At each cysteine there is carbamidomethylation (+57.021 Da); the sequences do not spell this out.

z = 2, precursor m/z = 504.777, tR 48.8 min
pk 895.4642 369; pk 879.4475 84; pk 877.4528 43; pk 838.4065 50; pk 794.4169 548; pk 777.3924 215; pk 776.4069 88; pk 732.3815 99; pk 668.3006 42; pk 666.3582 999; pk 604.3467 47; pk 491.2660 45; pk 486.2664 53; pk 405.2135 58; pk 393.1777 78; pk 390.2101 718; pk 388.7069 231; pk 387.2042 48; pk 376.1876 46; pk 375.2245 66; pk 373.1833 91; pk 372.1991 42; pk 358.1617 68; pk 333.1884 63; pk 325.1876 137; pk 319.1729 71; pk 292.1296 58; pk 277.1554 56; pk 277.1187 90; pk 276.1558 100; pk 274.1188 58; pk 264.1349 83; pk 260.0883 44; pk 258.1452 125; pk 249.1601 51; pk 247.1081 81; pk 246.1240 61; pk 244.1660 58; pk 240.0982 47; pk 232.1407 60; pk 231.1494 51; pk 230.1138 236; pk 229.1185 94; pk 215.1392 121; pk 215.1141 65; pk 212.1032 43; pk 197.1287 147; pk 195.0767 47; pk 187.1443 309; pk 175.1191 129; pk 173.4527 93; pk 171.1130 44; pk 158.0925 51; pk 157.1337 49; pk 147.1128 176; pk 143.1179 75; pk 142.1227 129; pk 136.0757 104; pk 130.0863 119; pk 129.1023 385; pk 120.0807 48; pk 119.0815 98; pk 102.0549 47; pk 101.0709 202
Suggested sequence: ITQYLGTGR
Confidence: 99%
Mods: none
Monoisotopic mass: 1007.5400 Da
Intensity explained: 68%
Bond coverage: 7 of 8
From protein: Small ribosomal subunit protein uS9 (rpsI, Q8RGG8)
Residues: 5-13
Order not fixed by the main ion series: Y4-L5
Identified fragments:
101.0709 immonium Q
136.0757 immonium Y
143.1179 int. LG-CO
158.0925 y1-NH3
171.1130 int. LG
175.1191 y1
187.1443 a2
197.1287 b2-H2O
212.1032 int. TQ-H2O
215.1141 y2-NH3
215.1392 b2
230.1138 int. TQ
232.1407 y2
249.1601 int. YL-CO
264.1349 int. QY-CO
277.1554 int. YL
292.1296 int. QY
325.1876 b3-H2O
333.1884 y3
372.1991 y4-H2O
373.1833 y4-NH3
388.7069 y7-H2O^2
390.2101 y4
393.1777 int. TQY
405.2135 int. QYL
486.2664 y5-NH3
666.3582 y6
776.4069 y7-H2O
777.3924 y7-NH3
794.4169 y7
877.4528 y8-H2O
895.4642 y8

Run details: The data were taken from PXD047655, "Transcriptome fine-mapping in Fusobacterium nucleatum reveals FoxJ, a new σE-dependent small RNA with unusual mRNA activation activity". The sample was obtained from Fusobacterium nucleatum subsp. nucleatum ATCC 23726. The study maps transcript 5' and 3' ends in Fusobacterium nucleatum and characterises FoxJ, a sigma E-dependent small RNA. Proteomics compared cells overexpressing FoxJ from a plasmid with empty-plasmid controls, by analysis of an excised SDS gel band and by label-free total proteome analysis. The sample: strain: ATCC 23726; material: cells; genome: NZ_CP028109.1. The protease used was trypsin. Spectra were acquired by HCD fragmentation; the instrument was Orbitrap Fusion.